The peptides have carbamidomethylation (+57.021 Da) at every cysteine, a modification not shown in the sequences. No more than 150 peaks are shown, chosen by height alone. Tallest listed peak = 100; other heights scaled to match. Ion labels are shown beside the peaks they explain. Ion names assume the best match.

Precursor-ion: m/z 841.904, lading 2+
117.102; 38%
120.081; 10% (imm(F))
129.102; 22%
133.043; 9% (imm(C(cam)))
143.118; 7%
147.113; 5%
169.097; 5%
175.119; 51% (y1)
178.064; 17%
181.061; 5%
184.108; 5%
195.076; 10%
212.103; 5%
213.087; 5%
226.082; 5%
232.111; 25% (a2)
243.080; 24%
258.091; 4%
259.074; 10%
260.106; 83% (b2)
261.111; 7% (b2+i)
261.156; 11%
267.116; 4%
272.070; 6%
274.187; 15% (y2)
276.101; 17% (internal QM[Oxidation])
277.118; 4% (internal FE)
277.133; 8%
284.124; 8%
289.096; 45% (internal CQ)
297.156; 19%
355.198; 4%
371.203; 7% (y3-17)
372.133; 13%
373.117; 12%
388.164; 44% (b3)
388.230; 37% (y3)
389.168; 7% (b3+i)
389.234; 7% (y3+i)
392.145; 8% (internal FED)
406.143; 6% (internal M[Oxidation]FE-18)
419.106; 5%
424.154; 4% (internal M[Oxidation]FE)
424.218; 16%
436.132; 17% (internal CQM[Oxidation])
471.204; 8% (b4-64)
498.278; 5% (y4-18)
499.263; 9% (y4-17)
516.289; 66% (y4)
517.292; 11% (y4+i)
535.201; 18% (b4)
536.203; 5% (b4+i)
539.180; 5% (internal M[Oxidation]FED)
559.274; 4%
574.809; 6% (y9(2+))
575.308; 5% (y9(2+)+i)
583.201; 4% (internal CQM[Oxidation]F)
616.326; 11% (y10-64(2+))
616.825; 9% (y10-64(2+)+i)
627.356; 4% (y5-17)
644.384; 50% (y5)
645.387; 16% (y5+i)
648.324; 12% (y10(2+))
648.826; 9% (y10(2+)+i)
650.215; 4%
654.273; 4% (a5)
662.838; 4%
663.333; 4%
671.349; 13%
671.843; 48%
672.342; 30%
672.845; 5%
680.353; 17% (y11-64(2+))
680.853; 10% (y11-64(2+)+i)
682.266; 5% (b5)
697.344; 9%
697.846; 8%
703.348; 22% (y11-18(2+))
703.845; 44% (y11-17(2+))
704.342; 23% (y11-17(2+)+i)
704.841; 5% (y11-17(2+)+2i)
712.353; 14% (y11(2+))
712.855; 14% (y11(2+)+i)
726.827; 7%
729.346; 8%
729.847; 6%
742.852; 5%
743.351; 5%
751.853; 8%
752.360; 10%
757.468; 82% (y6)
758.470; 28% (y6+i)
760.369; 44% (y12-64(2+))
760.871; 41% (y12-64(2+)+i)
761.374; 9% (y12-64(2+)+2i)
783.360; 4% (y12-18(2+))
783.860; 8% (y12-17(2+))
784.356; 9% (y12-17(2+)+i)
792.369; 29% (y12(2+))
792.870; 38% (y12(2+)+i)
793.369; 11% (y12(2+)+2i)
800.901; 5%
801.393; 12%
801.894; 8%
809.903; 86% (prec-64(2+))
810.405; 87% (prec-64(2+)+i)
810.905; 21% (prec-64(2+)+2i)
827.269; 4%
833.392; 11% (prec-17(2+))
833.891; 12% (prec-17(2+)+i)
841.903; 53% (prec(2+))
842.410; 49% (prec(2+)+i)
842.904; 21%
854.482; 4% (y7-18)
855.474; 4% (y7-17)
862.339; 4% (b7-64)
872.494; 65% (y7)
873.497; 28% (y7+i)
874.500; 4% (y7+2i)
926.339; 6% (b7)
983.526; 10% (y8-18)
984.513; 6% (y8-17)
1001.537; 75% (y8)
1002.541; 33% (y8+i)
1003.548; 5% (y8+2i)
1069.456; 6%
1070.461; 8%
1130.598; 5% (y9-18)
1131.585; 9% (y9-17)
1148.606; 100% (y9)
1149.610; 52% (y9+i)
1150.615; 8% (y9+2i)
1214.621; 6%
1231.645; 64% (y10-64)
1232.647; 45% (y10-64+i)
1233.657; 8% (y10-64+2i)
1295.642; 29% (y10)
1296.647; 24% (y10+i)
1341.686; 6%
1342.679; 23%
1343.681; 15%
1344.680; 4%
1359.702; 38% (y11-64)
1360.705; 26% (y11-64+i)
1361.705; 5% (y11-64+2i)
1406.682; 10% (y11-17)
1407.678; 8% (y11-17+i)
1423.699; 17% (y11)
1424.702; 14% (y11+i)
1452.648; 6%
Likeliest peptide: VCQM[Oxidation]FEDLKQNVR
Estimated confidence: very high
Modified residues: oxidation on M4
Formula: C70H115N21O23S2
Monoisotopic mass: 1681.7916 Da
Share of listed intensity explained: 79%
Cleavages seen: 12 of 12
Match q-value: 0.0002
Species: Acetivibrio thermocellus
Measured neutral mass: 1681.793 Da
Order taken from the database: none

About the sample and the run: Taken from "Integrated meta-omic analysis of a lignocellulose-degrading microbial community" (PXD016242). Recorded for this sample: organism: SEM1b microbial consortium (Ruminiclostridium thermocellum, Coprothermobacter proteolyticus, Methanothermobacter thermautotrophicus and others); material: cells from culture; medium: spruce cellulose medium; time: 23 h. Proteolysis was carried out with trypsin. The instrument was Q Exactive, and the fragmentation method was HCD.